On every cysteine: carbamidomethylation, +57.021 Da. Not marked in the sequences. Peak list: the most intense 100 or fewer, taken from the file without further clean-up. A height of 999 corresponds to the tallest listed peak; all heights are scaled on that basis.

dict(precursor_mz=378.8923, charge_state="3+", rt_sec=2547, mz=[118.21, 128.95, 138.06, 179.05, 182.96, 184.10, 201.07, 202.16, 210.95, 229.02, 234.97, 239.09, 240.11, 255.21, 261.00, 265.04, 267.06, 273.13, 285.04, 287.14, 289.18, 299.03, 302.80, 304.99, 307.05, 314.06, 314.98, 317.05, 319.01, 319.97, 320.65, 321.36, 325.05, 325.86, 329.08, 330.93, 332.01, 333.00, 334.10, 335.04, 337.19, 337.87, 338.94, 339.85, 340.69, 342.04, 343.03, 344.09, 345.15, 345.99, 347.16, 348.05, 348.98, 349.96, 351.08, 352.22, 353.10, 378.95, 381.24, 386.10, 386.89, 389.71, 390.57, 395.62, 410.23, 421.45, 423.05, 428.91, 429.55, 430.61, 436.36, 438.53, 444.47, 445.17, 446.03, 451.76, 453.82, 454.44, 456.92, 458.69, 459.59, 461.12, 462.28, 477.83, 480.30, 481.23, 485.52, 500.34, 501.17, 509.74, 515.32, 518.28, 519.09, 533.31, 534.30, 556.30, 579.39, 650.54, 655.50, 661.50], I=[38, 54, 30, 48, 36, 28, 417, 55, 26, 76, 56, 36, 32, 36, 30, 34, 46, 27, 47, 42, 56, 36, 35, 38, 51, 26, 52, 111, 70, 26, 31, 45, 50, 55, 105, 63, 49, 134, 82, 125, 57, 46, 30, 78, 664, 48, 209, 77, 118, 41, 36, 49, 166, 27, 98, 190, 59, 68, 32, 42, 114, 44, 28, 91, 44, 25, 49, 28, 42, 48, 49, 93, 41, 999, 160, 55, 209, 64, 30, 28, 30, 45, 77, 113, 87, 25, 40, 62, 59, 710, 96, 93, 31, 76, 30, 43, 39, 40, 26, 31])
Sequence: DLQKAVKPHV, probability 99%
Molecular formula: C51H87N15O14
Calculated monoisotopic mass: 1133.6557 Da
Precursor error: -0.5 ppm
Matched intensity: 31%
Protein: Probable DNA-directed RNA polymerase I subunit RPA2 (rpa2, Q9P7X8)
Order not shown by the fragments: Q3-A5
Peak assignments: 255.21 y2+, 352.22 y3+, 480.30 y4+, 579.39 y5+, 453.82 y8++, 340.69 y9+++, 229.02 b2+, 556.30 b5+, 509.74 b9++, 201.07 a2+, 329.08 a3+, 353.10 y3+ M+1, 481.23 y4+ M+1

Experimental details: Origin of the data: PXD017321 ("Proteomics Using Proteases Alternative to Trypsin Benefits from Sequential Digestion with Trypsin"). The analysed material came from Schizosaccharomyces pombe OY26. Experimental condition: strain: oy26; material: whole cell lysate; extract: in-gel digest with AspN. Protease for the digest: Asp-N. Acquired on LTQ Orbitrap Elite with CID. Low-resolution MS/MS; allow 0.5 m/z on fragment masses.